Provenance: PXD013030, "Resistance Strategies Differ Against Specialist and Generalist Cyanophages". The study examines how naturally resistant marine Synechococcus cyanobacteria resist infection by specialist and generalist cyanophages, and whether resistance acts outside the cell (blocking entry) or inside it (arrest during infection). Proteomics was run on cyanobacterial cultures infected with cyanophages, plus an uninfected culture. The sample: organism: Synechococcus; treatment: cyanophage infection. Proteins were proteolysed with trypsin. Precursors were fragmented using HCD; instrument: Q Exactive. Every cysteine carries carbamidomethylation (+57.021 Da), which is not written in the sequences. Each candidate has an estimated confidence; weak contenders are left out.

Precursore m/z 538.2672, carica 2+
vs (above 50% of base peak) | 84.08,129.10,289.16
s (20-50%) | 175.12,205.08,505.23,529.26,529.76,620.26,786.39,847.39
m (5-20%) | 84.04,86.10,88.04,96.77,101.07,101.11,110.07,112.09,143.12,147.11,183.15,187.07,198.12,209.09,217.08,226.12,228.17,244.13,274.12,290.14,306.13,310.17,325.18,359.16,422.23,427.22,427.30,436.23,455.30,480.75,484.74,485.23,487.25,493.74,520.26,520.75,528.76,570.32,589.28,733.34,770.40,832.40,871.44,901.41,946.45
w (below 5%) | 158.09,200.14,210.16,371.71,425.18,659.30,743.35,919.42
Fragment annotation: 84.08 [imm. K-NH3], 88.04 [a1], 101.11 [imm. K], 187.07 [y2-H2O], 205.08 [y2], 226.12 [b2-H2O], 244.13 [b2], 306.13 [y3], 359.16 [b3], 427.22 [b8-H2O^2], 436.23 [b8^2], 480.75 [y9^2], 484.74 [b9-H2O^2], 485.23 [b9-NH3^2], 487.25 [b4], 493.74 [b9^2], 529.26 [precursor-H2O^2], 529.76 [precursor-NH3^2], 589.28 [y6], 770.40 [b7], 832.40 [y8], 871.44 [b8]
Peptide call: DKDKPSVTDA 0.99
Modified residues: none
Elemental formula: C44H74N12O19
Error: +0.5 ppm
Intensity explained: 35%
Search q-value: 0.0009
Measured neutral mass: 1074.520 Da
Residues the ladder does not order: P5-V7